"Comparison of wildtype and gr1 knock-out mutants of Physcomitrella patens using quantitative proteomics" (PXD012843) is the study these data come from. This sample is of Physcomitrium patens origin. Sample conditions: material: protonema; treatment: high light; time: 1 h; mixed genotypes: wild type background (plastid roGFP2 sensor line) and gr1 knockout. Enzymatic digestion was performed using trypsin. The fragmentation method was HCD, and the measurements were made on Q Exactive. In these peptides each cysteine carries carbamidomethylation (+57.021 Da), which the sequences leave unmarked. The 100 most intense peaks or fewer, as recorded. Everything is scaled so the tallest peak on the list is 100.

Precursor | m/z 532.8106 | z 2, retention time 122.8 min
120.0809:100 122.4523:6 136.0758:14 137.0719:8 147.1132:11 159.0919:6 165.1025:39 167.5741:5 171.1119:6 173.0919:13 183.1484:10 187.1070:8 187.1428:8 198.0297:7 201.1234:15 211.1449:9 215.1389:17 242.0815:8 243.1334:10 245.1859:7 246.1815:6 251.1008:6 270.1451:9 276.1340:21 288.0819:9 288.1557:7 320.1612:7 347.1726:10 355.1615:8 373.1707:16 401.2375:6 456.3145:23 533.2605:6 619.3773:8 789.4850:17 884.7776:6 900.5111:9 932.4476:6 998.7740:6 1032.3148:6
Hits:
#1 FQAVYPIVK (confidence 99%)
Explained intensity: 49% | Bonds covered: 6 of 8 | Taxon: Physcomitrium patens | Order not shown by the fragments: F1-Q2, P6-I7
Fragment ions:
120.0809	immonium F
136.0758	immonium Y
147.1132	y_1
171.1119	int AV
183.1484	int PI-CO
211.1449	int PI
246.1815	y_2
276.1340	b_2
347.1726	b_3
456.3145	y_4
619.3773	y_5
789.4850	y_7
900.5111	b_8-H2O